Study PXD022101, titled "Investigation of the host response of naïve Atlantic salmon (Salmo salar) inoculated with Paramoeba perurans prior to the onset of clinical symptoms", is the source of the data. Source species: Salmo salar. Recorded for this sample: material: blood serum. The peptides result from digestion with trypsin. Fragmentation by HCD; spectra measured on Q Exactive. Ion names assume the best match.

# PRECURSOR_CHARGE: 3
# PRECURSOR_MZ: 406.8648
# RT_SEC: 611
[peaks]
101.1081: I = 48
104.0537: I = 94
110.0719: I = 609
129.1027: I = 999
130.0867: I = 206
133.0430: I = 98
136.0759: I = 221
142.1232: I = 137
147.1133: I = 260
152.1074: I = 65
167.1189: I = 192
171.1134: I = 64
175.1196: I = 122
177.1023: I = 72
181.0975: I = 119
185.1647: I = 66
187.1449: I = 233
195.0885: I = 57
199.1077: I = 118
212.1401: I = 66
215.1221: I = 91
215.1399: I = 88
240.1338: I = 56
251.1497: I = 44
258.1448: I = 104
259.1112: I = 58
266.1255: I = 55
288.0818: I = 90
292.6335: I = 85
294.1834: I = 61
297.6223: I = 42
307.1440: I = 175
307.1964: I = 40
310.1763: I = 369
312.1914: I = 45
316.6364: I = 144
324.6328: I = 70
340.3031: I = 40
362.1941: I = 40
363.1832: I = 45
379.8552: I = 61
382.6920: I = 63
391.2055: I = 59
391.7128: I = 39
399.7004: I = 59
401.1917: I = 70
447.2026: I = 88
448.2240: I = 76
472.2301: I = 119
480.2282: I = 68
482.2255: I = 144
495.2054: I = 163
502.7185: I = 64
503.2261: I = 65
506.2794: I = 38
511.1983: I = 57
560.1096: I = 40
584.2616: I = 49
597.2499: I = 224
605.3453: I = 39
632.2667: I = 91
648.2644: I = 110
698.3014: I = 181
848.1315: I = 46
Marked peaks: 101.11 (a_1); 104.05 (immonium M); 110.07 (immonium H); 129.10 (y_1-H2O); 130.09 (y_1-NH3); 133.04 (immonium C(cam)); 147.11 (y_1); 212.14 (b_2-CH4SO); 259.11 (b_2-NH3); 294.18 (internal-PTI-H2O); 307.14 (y_2); 312.19 (internal-PTI); 316.64 (y_5^2); 382.69 (b_7-NH3^2); 391.21 (b_7^2); 401.19 (precursor-NH3^3); 472.23 (y_8^2); 495.21 (y_4); 632.27 (y_5)
Peptide call: KM(+15.99)PTIHGMC(+57.02)K
P(correct): 99%
Other contenders: none found
Theoretical neutral mass: 1217.5719 Da
Matched intensity: 45%
Backbone bonds with an ion: 6 of 9
Observed mass: 1217.573 Da
Stretches of unproven order: K1-M2, P3-I5